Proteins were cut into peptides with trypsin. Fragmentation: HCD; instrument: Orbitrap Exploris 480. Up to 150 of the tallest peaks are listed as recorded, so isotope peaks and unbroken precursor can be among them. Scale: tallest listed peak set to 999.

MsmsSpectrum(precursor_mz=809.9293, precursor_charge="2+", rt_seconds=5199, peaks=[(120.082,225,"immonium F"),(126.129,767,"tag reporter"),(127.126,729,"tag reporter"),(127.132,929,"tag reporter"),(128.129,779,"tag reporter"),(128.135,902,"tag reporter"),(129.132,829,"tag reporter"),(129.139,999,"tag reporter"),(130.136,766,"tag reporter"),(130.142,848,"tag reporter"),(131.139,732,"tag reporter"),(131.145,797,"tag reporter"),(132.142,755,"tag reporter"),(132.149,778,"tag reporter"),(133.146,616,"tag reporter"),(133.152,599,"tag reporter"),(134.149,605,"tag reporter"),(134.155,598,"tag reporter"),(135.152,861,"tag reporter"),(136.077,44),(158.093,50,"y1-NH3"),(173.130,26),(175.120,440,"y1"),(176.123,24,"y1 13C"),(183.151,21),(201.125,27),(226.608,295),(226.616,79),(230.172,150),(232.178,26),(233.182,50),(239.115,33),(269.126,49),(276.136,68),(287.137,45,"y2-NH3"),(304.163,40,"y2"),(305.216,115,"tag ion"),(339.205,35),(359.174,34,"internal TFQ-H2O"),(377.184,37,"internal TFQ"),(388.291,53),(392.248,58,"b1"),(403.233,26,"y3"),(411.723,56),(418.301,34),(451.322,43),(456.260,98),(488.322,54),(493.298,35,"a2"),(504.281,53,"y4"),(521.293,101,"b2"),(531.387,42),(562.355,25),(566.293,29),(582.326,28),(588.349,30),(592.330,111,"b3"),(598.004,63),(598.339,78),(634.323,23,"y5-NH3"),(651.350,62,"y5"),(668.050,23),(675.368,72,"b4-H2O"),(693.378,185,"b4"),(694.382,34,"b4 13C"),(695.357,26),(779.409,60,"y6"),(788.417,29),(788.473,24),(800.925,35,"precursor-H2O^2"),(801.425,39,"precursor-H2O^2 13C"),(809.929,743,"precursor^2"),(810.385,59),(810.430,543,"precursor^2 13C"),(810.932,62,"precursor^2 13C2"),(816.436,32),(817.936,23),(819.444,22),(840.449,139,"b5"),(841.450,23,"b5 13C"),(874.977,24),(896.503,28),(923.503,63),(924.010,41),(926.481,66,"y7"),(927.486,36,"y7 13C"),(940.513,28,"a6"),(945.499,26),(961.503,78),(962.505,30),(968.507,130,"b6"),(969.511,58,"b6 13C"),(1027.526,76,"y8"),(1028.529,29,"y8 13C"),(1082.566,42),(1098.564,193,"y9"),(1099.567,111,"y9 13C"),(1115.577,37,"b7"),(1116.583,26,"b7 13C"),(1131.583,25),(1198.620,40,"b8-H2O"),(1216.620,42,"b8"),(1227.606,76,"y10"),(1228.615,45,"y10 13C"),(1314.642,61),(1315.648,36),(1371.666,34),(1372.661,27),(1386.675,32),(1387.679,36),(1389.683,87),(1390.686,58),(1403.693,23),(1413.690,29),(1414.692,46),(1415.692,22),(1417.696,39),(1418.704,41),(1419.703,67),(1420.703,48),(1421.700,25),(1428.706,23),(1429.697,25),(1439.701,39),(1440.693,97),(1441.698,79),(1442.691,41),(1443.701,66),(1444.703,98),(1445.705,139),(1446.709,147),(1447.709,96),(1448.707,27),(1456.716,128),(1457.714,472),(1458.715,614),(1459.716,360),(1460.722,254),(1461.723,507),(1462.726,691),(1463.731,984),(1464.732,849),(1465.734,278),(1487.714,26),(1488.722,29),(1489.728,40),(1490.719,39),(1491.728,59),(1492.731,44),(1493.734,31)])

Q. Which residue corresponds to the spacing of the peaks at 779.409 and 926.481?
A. The distance between the peaks is 147.072, which fits the residue mass of phenylalanine (F), 147.068.

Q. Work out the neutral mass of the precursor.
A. First m/z − 1.00728, then × 2: 1617.844 Da.

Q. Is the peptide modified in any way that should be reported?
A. Yes, the peptide carries a TMTpro tag on the N-terminus.

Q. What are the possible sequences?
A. (tmtpro)-SEATFQFTVER (confidence 0.99)

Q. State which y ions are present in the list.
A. y1, y2, y3, y4, y5, y6, y7, y8, y9 and y10.

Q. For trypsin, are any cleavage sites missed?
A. None were missed.

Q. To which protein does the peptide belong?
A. Ubiquitin carboxyl-terminal hydrolase 7 (Usp7, Q6A4J8), residues 68 to 78.

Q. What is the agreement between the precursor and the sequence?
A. The theoretical value, m/z 809.9234, yields a relative error of +7.2 ppm.